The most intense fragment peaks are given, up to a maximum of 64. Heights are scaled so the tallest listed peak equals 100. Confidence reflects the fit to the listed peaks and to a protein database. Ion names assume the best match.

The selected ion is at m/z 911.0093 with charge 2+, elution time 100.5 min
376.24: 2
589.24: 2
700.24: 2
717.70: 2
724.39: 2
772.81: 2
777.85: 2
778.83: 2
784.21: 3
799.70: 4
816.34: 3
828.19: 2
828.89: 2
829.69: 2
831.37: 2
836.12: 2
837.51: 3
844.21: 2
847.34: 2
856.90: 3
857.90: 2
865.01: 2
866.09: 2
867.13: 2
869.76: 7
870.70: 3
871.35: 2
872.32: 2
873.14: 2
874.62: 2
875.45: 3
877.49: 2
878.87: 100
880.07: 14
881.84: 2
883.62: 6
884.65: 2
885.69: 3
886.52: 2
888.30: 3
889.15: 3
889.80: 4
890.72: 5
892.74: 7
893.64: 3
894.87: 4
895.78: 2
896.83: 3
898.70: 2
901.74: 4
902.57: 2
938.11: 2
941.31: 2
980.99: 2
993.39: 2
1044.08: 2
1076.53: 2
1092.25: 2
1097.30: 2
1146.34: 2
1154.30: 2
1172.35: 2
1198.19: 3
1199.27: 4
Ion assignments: 724.39 -> y6
Putative IDs:
1. [+229.1629]-TQLQQLGVTLSM[+15.9949]TR	fairly confident, 90%
Elemental formula: C74[13C]4H138N21[15N]O25S; Theoretical neutral mass: 1820.0029 Da; Precursor error: +0.6 ppm; Protein: Nucleoporin p54 (NUP54, Q7Z3B4); Residues: 272-285; Taxon: Homo sapiens

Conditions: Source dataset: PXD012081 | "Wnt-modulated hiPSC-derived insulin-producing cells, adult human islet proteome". Sample source (organism): Homo sapiens. Conditions of this sample: run type: fraction series; material: hiPSC-derived pancreatic endocrine cells and adult pancreatic islets (mixed in TMT pool); extract: basic pH reversed-phase peptide fraction. Cleaved with trypsin. The measurements used Orbitrap Fusion as the mass spectrometer and CID for fragmentation. Fragment tolerance: 0.5 m/z.